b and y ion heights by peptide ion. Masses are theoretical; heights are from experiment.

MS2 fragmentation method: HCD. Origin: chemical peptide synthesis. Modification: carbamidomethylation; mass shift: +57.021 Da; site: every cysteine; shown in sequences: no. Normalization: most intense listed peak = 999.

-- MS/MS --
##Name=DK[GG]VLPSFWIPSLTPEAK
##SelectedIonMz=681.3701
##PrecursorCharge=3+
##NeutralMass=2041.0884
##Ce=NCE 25
       M/Z     I(rel)        Ion
--------------------------------
    218.15         10         y2
    358.17         10         b2
    421.73        539      y8 2+
    444.25         60         y4
    457.24         30         b3
    478.28         40      y9 2+
    544.28        120      b8 2+
    545.29         30         y5
    570.32         70         b4
    571.32         10     y10 2+
    600.82         40      b9 2+
    658.38         30         y6
    736.89         10     y13 2+
    745.41         60         y7
    754.41         30         b6
    842.46        999         y8
    901.48        250         b7
    955.55         40         y9
   1087.56        310         b8
   1141.63         10        y10
   1200.64        170         b9

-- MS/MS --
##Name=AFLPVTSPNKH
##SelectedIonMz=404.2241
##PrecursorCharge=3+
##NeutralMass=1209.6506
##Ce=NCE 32
       M/Z     I(rel)        Ion
--------------------------------
    156.08        999         y1
    219.11        629         b2
    248.14         30      y4 2+
    284.17        120         y2
    332.20         30         b3
    342.18         30      y6 2+
    391.71         80      y7 2+
    398.21         80         y3
    440.24        500      y8 2+
    495.27        529         y4
    496.78         30      y9 2+
    582.30        250         y5
    683.35        819         y6
    782.42        270         y7
    879.47        120         y8

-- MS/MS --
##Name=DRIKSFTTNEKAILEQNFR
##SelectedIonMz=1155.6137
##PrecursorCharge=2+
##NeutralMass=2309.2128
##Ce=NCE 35
       M/Z     I(rel)        Ion
--------------------------------
    175.12        892         y1
    272.14        494         b2
    322.19        183         y2
    385.22         86         b3
    436.23        150         y3
    513.31        150         b4
    564.29        677         y4
    600.35         32         b5
    660.85        129     b11 2+
    693.33        172         y5
    696.37        290     b12 2+
    747.41         64         b6
    752.91         97     b13 2+
    806.42        236         y6
    809.45         43     b14 2+
    899.46         43     y15 2+
    919.50        193         y7
    963.51         43     y16 2+
    990.54        236         y8
    995.02         54     b17 2+
   1020.05         43     y17 2+
   1098.10        999     y18 2+
   1118.63        301         y9

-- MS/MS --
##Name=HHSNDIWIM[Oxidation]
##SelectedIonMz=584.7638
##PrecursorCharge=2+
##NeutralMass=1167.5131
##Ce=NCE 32
       M/Z     I(rel)        Ion
--------------------------------
    166.05        999         y1
    275.13        260         b2
    279.14        509         y2
    296.12         50      b5 2+
    352.66         10      b6 2+
    362.16         30         b3
    445.70         80      b7 2+
    465.22         60         y3
    476.20         10         b4
    502.24         20      b8 2+
    591.23        250         b5
    704.31        659         b6
    890.39        529         b7
   1003.47        110         b8

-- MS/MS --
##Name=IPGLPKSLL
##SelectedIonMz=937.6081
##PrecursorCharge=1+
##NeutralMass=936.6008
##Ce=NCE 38
       M/Z     I(rel)        Ion
--------------------------------
    211.14        170         b2
    245.19         30         y2
    268.17        999         b3
    381.25        110         b4
    460.31        170         y4
    557.37        659         y5
    670.45         50         y6
    693.43        120         b7
    806.51         40         b8
    824.52         90         y8

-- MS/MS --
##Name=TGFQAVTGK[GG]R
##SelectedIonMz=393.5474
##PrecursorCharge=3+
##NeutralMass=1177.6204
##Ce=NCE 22
       M/Z     I(rel)        Ion
--------------------------------
    159.08         90         b2
    175.12         30         y1
    209.13         10      y2 2+
    237.64         20      y3 2+
    288.17        170      y4 2+
    306.14         40         b3
    337.70         30      y5 2+
    373.22         20      y6 2+
    417.26         50         y2
    434.20        120         b4
    437.25         40      y7 2+
    474.28        320         y3
    505.24        400         b5
    510.78         90      y8 2+
    539.29         70      y9 2+
    575.33        999         y4
    604.31         80         b6
    674.39        110         y5
    745.43        120         y6

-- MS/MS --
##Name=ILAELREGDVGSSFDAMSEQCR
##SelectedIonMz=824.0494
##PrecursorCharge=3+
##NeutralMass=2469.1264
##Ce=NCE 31
       M/Z     I(rel)        Ion
--------------------------------
    175.12        204         y1
    227.18        469         b2
    298.21         82         b3
    335.15        122         y2
    405.67         41      y6 2+
    427.26         41         b4
    463.21        184         y3
    499.27         61      b9 2+
    548.80         20     b10 2+
    577.31         61     b11 2+
    592.25        245         y4
    620.83         41     b12 2+
    679.28        999         y5
    696.44         41         b6
    795.39        102     b15 2+
    810.32        652         y6
    825.48         41         b7
    881.36        591         y7
    965.90         41     y17 2+
    996.39        612         y8
   1022.45        163     y18 2+
   1086.97        102     y19 2+
   1096.60        184        b10
   1122.49        754     y20 2+
   1143.46        224         y9
   1153.62        184        b11
   1179.03        204     y21 2+
   1230.49        102        y10
   1240.65         82        b12
   1327.69        102        b13
   1374.54         82        y12
   1473.61         41        y13
   1589.78         41        b15
   1660.82         20        b16

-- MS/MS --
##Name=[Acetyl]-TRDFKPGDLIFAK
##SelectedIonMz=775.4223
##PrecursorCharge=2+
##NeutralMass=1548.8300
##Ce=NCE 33
       M/Z     I(rel)        Ion
--------------------------------
    147.11        470         y1
    218.15        579         y2
    300.17        160         b2
    365.22        999         y3
    415.19        350         b3
    422.72         90      b7 2+
    478.30        180         y4
    480.23        440      b8 2+
    536.77        579      b9 2+
    562.26        260         b4
    591.39        200         y5
    593.32        310     b10 2+
    666.85        130     b11 2+
    690.36        769         b5
    702.37        120     b12 2+
    844.43         60         b7
    860.49        250         y8
    959.46        739         b8
    988.58         40         y9
   1072.54        210         b9
   1135.65         60        y10
   1185.63        300        b10
   1332.69        130        b11
   1403.73         50        b12

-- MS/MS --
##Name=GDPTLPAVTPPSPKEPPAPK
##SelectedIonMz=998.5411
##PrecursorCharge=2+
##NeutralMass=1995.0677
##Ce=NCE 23
       M/Z     I(rel)        Ion
--------------------------------
    244.17         60         y2
    371.16         40         b4
    484.24        420         b5
    509.31        210         y5
    572.82         10     y11 2+
    652.33         30         b7
    751.40        230         b8
    756.92        819     y15 2+
    813.47         70     y16 2+
    852.45        320         b9
    863.50         10         y8
    912.52        999     y18 2+
   1144.64        490        y11
   1245.68        270        y12
   1344.75         30        y13
   1415.79         20        y14
   1487.77        100        b15
   1512.84        380        y15

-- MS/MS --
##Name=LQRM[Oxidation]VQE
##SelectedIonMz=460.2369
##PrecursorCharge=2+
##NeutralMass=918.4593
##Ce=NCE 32
       M/Z     I(rel)        Ion
--------------------------------
    148.06        629         y1
    242.15        280         b2
    273.15        569      b4 2+
    276.12        180         y2
    322.68        190      b5 2+
    398.25        300         b3
    545.29        709         b4
    644.35        999         b5
    678.32        519         y5
    806.38        480         y6